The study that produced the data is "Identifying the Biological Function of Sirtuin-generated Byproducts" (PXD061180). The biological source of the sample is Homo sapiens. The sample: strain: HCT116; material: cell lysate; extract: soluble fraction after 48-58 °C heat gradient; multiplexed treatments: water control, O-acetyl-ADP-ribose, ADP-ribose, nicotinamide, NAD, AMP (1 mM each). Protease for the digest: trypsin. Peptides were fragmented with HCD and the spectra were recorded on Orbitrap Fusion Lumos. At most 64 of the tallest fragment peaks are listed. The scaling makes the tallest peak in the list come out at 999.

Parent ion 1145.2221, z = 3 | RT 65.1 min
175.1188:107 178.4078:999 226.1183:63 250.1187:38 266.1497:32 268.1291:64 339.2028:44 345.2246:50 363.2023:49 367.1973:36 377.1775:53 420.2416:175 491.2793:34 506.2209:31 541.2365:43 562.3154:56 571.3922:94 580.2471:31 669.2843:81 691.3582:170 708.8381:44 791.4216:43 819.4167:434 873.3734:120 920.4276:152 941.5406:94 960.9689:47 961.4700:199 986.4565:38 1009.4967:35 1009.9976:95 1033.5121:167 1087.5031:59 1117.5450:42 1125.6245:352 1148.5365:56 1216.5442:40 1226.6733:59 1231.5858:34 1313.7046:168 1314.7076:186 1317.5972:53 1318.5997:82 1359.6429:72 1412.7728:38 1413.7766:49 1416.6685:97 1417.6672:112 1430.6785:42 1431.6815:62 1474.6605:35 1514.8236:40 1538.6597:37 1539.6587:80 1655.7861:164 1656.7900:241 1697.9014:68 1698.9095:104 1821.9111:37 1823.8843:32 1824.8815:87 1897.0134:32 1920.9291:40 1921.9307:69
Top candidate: (tmtpro)-GEAEQPGGSGGQGPPPAPQLTETLGFYESDR, 99%
Mods: a TMTpro tag on the N-terminus
Monoisotopic mass: 3432.6394 Da
Share of listed intensity explained: 41%
Bonds covered: 21 of 30
From protein: Transmembrane anterior posterior transformation protein 1 homolog (TAPT1, Q6NXT6)
Position in protein: 27-57
Measured neutral mass: 3432.644 Da
Ion assignments:
175.1188  y1+
266.1497  internal-PPA
339.2028  internal-PQL
363.2023  internal-PPPA
377.1775  y3+
491.2793  b2+
506.2209  y4+
562.3154  b3+
669.2843  y5+
691.3582  b4+
791.4216  a5+
819.4167  b5+
873.3734  y7+
960.9689  y17++
986.4565  y8+
1009.4967  y18++
1087.5031  y9+
1117.5450  b9+
1216.5442  y10+
1231.5858  b11+
1317.5972  y11+
1318.5997  y11+ 13C
1359.6429  b12+
1416.6685  b13+
1417.6672  b13+ 13C
1430.6785  y12+
1431.6815  y12+ 13C
1655.7861  y14+
1656.7900  y14+ 13C
1823.8843  y16+
1920.9291  y17+
1921.9307  y17+ 13C